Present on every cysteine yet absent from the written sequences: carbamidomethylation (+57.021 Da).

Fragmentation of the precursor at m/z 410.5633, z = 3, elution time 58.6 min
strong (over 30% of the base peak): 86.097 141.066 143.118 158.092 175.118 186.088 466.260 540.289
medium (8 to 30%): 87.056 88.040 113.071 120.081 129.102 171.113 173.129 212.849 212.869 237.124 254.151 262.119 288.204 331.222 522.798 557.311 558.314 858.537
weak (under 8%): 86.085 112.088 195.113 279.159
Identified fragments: y1 +R = 175.12, y2 +R = 331.22, y4 +PE = 557.31, y4 2+ = 279.16, y8 2+ = 466.26, y9 2+ +L = 522.80, y10 2+ +A = 558.31, b2 +NA = 186.09, y4-NH3 = 540.29, a1 = 87.06, a2 = 158.09, int(LG-CO) = 143.12, int(LG) = 171.11, int(GGF) = 262.12, imm(L/I) = 86.10, imm(R-NH3) = 112.09, imm(F) = 120.08
Possible identities:
* NALGGFLPERR 0.99
PTMs: none
Theoretical neutral mass: 1228.6677 Da
Precursor mass error: +0.3 ppm
Share of listed intensity explained: 76%
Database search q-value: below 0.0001
Neutral mass: 1228.668 Da

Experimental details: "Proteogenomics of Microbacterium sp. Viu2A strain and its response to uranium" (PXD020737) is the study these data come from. Species of origin: Microbacterium sp. Proteins were proteolysed with trypsin. Data acquired on Q Exactive HF.